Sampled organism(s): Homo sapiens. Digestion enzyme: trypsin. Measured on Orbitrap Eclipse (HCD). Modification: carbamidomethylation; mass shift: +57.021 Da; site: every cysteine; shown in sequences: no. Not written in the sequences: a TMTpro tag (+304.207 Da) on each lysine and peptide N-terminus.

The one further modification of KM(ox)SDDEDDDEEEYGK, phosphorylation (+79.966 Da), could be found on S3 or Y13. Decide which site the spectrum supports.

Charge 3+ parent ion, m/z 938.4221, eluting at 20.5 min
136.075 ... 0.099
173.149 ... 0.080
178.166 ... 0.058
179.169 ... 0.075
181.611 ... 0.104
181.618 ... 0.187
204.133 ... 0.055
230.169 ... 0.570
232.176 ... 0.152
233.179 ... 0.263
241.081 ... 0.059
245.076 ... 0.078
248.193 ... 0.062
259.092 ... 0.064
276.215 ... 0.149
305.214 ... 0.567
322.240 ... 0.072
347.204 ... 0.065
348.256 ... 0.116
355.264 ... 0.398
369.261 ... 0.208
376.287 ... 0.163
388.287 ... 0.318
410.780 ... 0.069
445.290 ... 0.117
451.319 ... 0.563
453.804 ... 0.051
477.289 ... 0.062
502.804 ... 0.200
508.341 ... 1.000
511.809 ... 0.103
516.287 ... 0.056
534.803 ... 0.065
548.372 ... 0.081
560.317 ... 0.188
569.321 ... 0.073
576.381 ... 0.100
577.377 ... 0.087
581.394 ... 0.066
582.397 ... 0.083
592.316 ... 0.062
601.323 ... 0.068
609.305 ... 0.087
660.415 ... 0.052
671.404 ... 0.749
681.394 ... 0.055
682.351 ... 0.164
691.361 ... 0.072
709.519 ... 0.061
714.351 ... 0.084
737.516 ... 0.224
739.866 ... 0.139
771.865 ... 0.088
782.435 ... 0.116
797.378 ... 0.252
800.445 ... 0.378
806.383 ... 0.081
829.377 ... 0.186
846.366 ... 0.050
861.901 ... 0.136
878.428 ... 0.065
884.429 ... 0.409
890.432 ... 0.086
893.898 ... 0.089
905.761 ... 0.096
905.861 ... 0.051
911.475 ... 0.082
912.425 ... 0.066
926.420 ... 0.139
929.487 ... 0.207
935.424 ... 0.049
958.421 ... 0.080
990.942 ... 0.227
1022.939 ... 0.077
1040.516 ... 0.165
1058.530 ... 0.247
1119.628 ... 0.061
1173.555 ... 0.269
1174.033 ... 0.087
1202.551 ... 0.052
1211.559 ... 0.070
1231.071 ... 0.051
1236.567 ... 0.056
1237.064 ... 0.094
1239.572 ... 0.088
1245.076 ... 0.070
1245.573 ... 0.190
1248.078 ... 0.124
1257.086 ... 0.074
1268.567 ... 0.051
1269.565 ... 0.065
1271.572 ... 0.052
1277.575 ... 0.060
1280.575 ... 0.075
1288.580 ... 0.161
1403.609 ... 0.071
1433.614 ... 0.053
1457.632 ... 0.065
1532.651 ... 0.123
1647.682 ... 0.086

Agreement with y3 at 671.404, y4 at 800.445 and y7 at 1173.555 is found for S3 but not for Y13. Modified at S3: KM(ox)S(ph)DDEDDDEEEYGK.

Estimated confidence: very strong, 99%
Assignments: y1 +K = 451.319, y2 +G = 508.341, y3 +Y = 671.404, y4 +E = 800.445, y5 +E = 929.487, y6 +E = 1058.530, y7 +D = 1173.555, y8 +D = 1288.580, y9 +D = 1403.609, y10 +E = 1532.651, y11 +D = 1647.682, b1 +K = 737.516, b1^2 = 369.261, y4-H2O = 782.435, y5-H2O = 911.475, y6-H2O = 1040.516, b3-H3PO4^2 = 477.289, b4-H3PO4^2 = 534.803, b5-H3PO4^2 = 592.316, b7-H3PO4^2 = 714.351, b8-H3PO4^2 = 771.865, b9-H3PO4^2 = 829.377, b10-H3PO4^2 = 893.898, b11-H3PO4^2 = 958.421, b12-H3PO4^2 = 1022.939, a1 = 709.519, precursor-H3PO4^3 = 905.761, int EE-H2O = 241.081, int DE = 245.076, int EE = 259.092, imm(Y) = 136.075, cleaved tag = 305.214